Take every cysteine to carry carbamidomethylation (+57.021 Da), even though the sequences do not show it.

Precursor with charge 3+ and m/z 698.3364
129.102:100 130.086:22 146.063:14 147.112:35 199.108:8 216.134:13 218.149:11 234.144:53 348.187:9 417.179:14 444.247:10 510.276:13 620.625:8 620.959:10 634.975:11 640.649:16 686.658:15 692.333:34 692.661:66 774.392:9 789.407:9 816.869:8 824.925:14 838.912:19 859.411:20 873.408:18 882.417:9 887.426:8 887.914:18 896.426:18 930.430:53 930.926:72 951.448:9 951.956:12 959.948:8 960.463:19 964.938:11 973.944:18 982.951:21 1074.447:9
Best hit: [Acetyl]-MKDEAGERDREVSSLNSK
How sure: near certain
Backbone bonds with an ion: 9 of 17; From protein: Polyamine-modulated factor 1-binding protein 1 (PMFBP1, Q8TBY8); Residues: 1-18; Neutral mass: 2091.987 Da; Stretches of unproven order: A5-D9, R10-S14
Annotated peaks: 129.102 = y1-H2O | 130.086 = y1-NH3 | 146.063 = a1 | 147.112 = y1 | 216.134 = y2-H2O | 234.144 = y2 | 348.187 = y3 | 417.179 = b3 | 444.247 = y4-NH3 | 510.276 = y9++ | 640.649 = y17+++ | 692.333 = p-H2O+++ | 692.661 = p-NH3+++ | 774.392 = y14++ | 816.869 = b14++ | 838.912 = y15++ | 873.408 = b15++ | 887.426 = y16-H2O++ | 887.914 = y16-NH3++ | 896.426 = y16++ | 930.430 = b16++ | 930.926 = b16++ isotope | 951.956 = y17-NH3++ | 964.938 = b17-H2O++ | 973.944 = b17++ | 1074.447 = b9

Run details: The analysed material came from Homo sapiens. Recorded for this sample: material: ejaculated spermatozoa. The peptides result from digestion with trypsin. Fragment ions were generated by HCD.